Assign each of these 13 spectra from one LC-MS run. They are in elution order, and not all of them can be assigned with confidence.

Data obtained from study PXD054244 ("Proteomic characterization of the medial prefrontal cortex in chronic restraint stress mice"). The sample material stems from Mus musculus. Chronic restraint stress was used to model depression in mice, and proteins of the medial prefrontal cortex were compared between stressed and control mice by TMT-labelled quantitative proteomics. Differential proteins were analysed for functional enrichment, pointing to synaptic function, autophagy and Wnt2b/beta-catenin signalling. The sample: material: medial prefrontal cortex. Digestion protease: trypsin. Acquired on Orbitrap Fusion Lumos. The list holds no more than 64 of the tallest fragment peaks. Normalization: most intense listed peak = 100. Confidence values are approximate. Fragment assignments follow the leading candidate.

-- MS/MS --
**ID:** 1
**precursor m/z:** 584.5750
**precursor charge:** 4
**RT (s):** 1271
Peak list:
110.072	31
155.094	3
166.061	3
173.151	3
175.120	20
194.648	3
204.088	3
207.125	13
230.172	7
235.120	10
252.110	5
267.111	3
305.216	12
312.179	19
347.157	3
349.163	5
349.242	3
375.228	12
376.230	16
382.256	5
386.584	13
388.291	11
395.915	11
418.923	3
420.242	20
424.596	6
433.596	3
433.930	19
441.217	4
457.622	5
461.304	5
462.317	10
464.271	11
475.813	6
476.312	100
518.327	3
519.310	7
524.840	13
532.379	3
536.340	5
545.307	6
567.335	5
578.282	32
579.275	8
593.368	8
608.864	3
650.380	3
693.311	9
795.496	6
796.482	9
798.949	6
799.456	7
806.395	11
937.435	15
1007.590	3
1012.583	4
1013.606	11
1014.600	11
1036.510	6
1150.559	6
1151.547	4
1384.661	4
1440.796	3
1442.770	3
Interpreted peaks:
- imm H, 110.072
- y1, 175.120
- internal PH-CO, 207.125
- internal PH, 235.120
- internal HN, 252.110
- internal HE, 267.111
- intact tag, 305.216
- y2, 312.179
- y5^2, 347.157
- internal PHN, 349.163
- b5^3, 395.915
- b1, 420.242
- b6^3, 433.930
- y3, 441.217
- b3^2, 476.312
- b2, 519.310
- b4^2, 524.840
- internal VK[+304.2071], 532.379
- y4, 578.282
- internal PHNVM, 579.275
- b5^2, 593.368
- y5, 693.311
- y6, 806.395
- y7, 937.435
- y8, 1036.510
- y9, 1150.559
- y11, 1384.661
First choice: [+304.2071]-DVK[+304.2071]PHNVMIDHEHR (confidence 99%)
Modified residues: a TMTpro tag on the N-terminus and a TMTpro tag on K3
Precursor error: +8.4 ppm
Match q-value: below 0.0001
Order taken from the database: none

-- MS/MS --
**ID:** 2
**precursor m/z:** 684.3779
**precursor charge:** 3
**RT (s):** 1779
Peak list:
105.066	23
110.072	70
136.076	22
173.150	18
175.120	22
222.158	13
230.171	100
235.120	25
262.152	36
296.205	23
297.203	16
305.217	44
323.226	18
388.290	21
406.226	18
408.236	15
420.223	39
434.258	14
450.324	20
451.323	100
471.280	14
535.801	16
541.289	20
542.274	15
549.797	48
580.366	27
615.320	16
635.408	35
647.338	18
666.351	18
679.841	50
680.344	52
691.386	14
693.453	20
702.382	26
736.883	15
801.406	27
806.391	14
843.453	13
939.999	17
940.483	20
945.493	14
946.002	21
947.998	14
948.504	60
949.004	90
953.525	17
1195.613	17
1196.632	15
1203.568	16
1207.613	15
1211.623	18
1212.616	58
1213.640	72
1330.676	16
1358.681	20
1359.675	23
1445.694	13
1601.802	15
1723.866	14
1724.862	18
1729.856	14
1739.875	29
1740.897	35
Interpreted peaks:
- imm H, 110.072
- intact tag, 305.217
- b4-NH3^2, 420.223
- b1, 434.258
- y1, 451.323
- b6-NH3^2, 541.289
- b6^2, 549.797
- y2, 580.366
- b7^2, 615.320
- b8^2, 679.841
- b8^2 iso1, 680.344
- y3, 693.453
- b3-NH3, 702.382
- y5, 953.525
- b7-H2O, 1211.623
- b7-NH3, 1212.616
- a8, 1330.676
- b8, 1358.681
- b8 iso1, 1359.675
First choice: [+304.2071]-EREHLEMELEK[+304.2071] (confidence 99%)
Modified residues: a TMTpro tag on the N-terminus and a TMTpro tag on K11
Precursor error: +5.1 ppm
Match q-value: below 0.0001
Order taken from the database: R2-E6

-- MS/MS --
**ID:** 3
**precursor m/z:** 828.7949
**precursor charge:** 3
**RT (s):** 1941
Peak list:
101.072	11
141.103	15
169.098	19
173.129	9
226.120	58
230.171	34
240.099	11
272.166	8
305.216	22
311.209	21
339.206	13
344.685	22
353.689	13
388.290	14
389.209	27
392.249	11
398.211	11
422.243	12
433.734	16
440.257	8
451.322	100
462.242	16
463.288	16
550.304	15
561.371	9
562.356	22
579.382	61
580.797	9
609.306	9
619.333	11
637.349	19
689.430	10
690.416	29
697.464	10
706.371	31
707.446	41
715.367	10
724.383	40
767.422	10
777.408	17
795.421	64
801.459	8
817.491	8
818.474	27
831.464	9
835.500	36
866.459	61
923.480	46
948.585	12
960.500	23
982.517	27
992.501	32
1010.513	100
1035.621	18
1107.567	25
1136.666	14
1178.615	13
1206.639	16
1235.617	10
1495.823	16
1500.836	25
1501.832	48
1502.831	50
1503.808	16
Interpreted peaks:
- imm Q, 101.072
- internal PA-CO, 141.103
- internal PA, 169.098
- internal PAG, 226.120
- intact tag, 305.216
- internal PAGL, 339.206
- b1, 392.249
- y1, 451.322
- b2, 463.288
- y2-H2O, 561.371
- y2-NH3, 562.356
- y2, 579.382
- b4, 637.349
- y3-H2O, 689.430
- y3-NH3, 690.416
- b5-H2O, 706.371
- y3, 707.446
- b5, 724.383
- a6, 767.422
- b6-H2O, 777.408
- b6, 795.421
- y4-H2O, 817.491
- y4-NH3, 818.474
- y4, 835.500
- b7, 866.459
- b8, 923.480
- y5, 948.585
- a9, 982.517
- b9-H2O, 992.501
- b9, 1010.513
- y6, 1035.621
- b10, 1107.567
- y7, 1136.666
- b11, 1178.615
- b12, 1235.617
First choice: [+304.2071]-SASSSAAGSPAGLTSLQQQK[+304.2071] (confidence 99%)
Modified residues: a TMTpro tag on the N-terminus and a TMTpro tag on K20
Precursor error: +6.1 ppm
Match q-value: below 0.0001
Order taken from the database: none

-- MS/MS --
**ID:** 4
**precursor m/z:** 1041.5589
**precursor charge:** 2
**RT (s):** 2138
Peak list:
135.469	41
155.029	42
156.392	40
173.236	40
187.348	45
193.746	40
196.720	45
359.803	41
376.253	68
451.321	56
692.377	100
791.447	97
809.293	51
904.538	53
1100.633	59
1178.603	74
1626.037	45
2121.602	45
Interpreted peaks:
- b1, 376.253
- y1, 451.321
- b4, 692.377
- b5, 791.447
- b6, 904.538
- y7, 1178.603
First choice: [+304.2071]-AMGQVLPDEEQEK[+304.2071] (confidence 90%)
Modified residues: a TMTpro tag on the N-terminus and a TMTpro tag on K13
Precursor error: +3.5 ppm
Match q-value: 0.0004
Order taken from the database: M2-Q4, P7-E12

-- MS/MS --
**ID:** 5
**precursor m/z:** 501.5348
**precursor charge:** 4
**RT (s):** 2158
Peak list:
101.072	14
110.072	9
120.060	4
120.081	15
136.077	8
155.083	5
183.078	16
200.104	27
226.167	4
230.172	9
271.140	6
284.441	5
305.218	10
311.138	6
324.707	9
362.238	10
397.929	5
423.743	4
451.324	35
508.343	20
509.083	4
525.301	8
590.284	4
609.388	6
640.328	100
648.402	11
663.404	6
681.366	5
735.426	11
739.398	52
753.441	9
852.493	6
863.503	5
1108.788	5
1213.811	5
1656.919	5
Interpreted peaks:
- imm Q, 101.072
- imm Y, 136.077
- internal AQ, 200.104
- y1^2, 226.167
- internal AQA, 271.140
- intact tag, 305.218
- y4-H2O^2, 324.707
- b1, 362.238
- y1, 451.324
- y2, 508.343
- b2, 525.301
- y3, 609.388
- b3, 640.328
- y4-H2O, 648.402
- y5-H2O, 735.426
- b4, 739.398
- y5, 753.441
- b5, 852.493
- y6-H2O, 863.503
First choice: [+304.2071]-GYDVIAQAQSGTGK[+304.2071] (confidence 99%)
Modified residues: a TMTpro tag on the N-terminus and a TMTpro tag on K14
Precursor error: +6.0 ppm
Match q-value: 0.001
Order taken from the database: A6-Q9, S10-G11

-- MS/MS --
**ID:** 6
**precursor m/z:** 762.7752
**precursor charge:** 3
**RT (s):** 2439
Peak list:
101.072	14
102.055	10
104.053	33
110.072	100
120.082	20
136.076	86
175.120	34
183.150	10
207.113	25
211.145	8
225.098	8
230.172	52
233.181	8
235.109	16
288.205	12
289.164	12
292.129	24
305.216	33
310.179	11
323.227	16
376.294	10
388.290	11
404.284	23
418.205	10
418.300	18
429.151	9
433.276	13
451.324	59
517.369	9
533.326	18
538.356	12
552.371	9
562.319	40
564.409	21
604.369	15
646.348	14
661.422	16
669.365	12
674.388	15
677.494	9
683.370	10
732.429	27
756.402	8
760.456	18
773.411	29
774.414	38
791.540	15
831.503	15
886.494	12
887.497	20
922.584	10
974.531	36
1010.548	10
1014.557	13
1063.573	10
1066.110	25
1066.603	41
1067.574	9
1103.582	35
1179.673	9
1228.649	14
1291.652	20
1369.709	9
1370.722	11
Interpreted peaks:
- imm Q, 101.072
- imm E, 102.055
- imm Y, 136.076
- y1, 175.120
- y3, 289.164
- intact tag, 305.216
- a1, 376.294
- b1, 404.284
- y4, 418.205
- b2, 533.326
- b3, 604.369
- b4, 732.429
- b5, 831.503
- y7, 1066.603
- y8, 1179.673
First choice: [+304.2071]-VEAQVYILSK[+304.2071]EEGGR (confidence 99%)
Modified residues: a TMTpro tag on the N-terminus and a TMTpro tag on K10
Precursor error: +7.0 ppm
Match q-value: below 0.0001
Order taken from the database: Y6-I7, S9-E11
Looks chimeric with: [+304.2071]-QEPNLQVDHMNLLK[+304.2071] (3+, m/z 763.10): y1 451.324, b2 562.319, y2 564.409, y3 677.494, b4 773.411, y4 791.540, y5 922.584, b6 1014.557, b8 1228.649

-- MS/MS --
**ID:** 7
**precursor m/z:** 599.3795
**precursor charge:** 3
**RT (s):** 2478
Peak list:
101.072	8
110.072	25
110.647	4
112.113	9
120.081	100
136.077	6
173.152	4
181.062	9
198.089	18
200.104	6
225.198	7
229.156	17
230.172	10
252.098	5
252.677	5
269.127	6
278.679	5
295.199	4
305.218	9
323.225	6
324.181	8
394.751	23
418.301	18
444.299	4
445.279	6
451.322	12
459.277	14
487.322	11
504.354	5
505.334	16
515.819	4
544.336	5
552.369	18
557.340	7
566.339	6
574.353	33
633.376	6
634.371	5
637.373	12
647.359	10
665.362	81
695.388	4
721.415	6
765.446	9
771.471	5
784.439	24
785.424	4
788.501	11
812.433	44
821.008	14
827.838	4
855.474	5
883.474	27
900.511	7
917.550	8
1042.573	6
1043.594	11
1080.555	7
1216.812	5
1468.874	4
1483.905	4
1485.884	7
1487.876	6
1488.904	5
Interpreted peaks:
- intact tag, 305.218
- b4^2, 394.751
- y1, 451.322
- b5^2, 459.277
- b6^2, 515.819
- y2, 552.369
- b7-H2O^2, 557.340
- b7^2, 566.339
- b4-NH3, 771.471
- b4, 788.501
- b5-NH3, 900.511
- b5, 917.550
First choice: [+304.2071]-RVLDELTLTK[+304.2071] (confidence 90%)
Modified residues: a TMTpro tag on the N-terminus and a TMTpro tag on K10
Precursor error: +5.7 ppm
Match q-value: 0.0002
Order taken from the database: R1-D4

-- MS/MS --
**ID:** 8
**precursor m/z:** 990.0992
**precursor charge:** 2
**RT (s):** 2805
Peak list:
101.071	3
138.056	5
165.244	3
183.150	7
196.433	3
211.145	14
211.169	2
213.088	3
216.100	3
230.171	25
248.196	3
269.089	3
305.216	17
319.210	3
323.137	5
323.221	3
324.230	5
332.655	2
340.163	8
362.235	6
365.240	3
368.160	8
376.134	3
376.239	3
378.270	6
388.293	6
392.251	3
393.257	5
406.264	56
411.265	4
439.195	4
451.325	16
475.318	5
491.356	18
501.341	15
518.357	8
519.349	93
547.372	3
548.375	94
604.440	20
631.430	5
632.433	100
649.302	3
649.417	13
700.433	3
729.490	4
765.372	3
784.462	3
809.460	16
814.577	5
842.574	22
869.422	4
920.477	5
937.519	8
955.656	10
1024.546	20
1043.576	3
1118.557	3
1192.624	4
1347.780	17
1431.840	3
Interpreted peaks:
- imm Q, 101.071
- internal IP-CO, 183.150
- internal IP, 211.145
- internal SQ, 216.100
- intact tag, 305.216
- internal IIP, 324.230
- internal SQC[+57.0215], 376.134
- a1, 378.270
- b1, 406.264
- internal PLIS, 411.265
- y1, 451.325
- a2, 491.356
- b2-H2O, 501.341
- b2, 519.349
- y2, 548.375
- a3, 604.440
- b3, 632.433
- y3, 649.417
- b4, 729.490
- y4, 809.460
- a5, 814.577
- b5, 842.574
- y5-NH3, 920.477
- y5, 937.519
- b6, 955.656
- y6, 1024.546
- y9, 1347.780
- b10, 1431.840
First choice: [+304.2071]-TIIPLISQC[+57.0215]TPK[+304.2071] (confidence 99%)
Modified residues: a TMTpro tag on the N-terminus, carbamidomethylation on C9 and a TMTpro tag on K12
Precursor error: +2.8 ppm
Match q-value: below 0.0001
Order taken from the database: none

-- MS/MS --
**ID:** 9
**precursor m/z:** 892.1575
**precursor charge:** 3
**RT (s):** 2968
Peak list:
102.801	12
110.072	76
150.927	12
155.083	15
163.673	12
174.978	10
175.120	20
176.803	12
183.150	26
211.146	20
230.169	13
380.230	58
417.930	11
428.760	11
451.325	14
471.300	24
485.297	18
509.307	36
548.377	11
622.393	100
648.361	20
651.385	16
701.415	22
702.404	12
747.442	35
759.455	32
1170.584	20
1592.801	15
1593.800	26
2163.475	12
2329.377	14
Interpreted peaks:
- imm H, 110.072
- internal PG, 155.083
- y1, 175.120
- internal PL-CO, 183.150
- internal PL, 211.146
- b4^2, 380.230
- b5^2, 428.760
- b6^2, 485.297
- b2, 509.307
- b3, 622.393
- y6, 701.415
- b4, 759.455
- y11, 1170.584
- y17, 1592.801
- y17 iso1, 1593.800
First choice: [+304.2071]-GFIHPLLPGGPGGPGAEDVAVWAR (confidence 90%)
Modified residues: a TMTpro tag on the N-terminus
Precursor error: +5.8 ppm
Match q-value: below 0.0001
Order taken from the database: G1-F2, P8-G13, P14-D18, V19-A23

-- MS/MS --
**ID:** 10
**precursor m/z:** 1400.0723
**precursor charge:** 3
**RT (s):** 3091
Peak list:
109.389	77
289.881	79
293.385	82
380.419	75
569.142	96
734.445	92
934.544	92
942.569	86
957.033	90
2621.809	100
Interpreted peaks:
- b4, 734.445
- b6, 934.544
- y5, 942.569
First choice: [+304.2071]-ITQSSLTIC[+57.0215]FPEYTGANK[+304.2071]YDEAASYIQSK[+304.2071] (confidence 60%)

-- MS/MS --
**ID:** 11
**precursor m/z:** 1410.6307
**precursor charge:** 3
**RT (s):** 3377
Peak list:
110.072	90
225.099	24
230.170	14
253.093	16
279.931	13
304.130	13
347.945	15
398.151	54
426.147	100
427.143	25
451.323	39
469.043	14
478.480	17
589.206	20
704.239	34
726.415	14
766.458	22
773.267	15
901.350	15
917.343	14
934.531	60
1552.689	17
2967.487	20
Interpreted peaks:
- imm H, 110.072
- internal DH-CO, 225.099
- internal DH, 253.093
- a3, 398.151
- b3, 426.147
- y1, 451.323
- b4, 589.206
- b5, 704.239
- b6-H2O, 773.267
- y5, 934.531
First choice: [+42.0106]-MDHYDSQQTNDYMQPEEDWDRDLLLDPAWEK[+304.2071] (confidence 60%)

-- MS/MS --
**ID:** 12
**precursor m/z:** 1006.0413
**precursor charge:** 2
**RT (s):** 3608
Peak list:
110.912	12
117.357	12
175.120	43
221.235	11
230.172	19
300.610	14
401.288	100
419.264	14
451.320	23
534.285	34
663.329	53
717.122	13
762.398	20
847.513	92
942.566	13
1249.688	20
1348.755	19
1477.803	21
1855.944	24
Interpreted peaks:
- y1, 175.120
- y3, 401.288
- b1, 419.264
- b2, 534.285
- b3, 663.329
- b4, 762.398
- y7, 847.513
- y11, 1249.688
- y12, 1348.755
- y13, 1477.803
First choice: [+304.2071]-NDEVSSLDAFLDLIR (confidence 99%)
Modified residues: a TMTpro tag on the N-terminus
Precursor error: +4.3 ppm
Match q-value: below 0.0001
Order taken from the database: S5-D8, A9-D12

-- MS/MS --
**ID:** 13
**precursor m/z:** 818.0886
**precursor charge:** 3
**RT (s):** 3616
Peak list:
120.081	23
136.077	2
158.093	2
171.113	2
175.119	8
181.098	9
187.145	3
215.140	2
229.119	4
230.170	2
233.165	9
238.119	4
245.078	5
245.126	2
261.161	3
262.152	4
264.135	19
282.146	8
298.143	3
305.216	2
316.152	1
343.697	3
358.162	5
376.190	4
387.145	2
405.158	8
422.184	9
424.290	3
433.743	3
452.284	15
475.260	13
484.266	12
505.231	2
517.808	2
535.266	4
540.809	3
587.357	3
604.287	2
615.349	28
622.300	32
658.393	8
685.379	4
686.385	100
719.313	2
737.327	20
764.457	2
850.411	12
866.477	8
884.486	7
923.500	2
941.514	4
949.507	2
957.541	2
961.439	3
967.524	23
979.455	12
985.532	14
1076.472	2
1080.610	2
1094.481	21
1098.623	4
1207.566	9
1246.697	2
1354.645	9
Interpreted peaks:
- imm F, 120.081
- imm Y, 136.077
- y1-NH3, 158.093
- y1, 175.119
- internal TI-CO, 187.145
- internal TI, 215.140
- internal ID, 229.119
- internal IF-CO, 233.165
- internal DE, 245.078
- y2-NH3, 245.126
- internal IF, 261.161
- y2, 262.152
- internal IDS-H2O, 298.143
- intact tag, 305.216
- internal IDS, 316.152
- internal IDE, 358.162
- internal FID, 376.190
- y3-NH3, 405.158
- y3, 422.184
- a1, 424.290
- b1, 452.284
- internal FIDE, 505.231
- y4, 535.266
- a2, 587.357
- y10^2, 604.287
- b2, 615.349
- y5, 622.300
- a3, 658.393
- b3, 686.385
- y6-H2O, 719.313
- y6, 737.327
- y7, 850.411
- b5-H2O, 866.477
- b5, 884.486
- a6, 957.541
- y8-H2O, 961.439
- b6-H2O, 967.524
- y8, 979.455
- b6, 985.532
- y9-H2O, 1076.472
- b7-H2O, 1080.610
- y9, 1094.481
- b7, 1098.623
- y10, 1207.566
- y11, 1354.645
First choice: [+304.2071]-FYAPTTIFIDEIDSIC[+57.0215]SR (confidence 99%)
Modified residues: a TMTpro tag on the N-terminus and carbamidomethylation on C16
Precursor error: +5.0 ppm
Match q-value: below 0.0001
Order taken from the database: P4-T5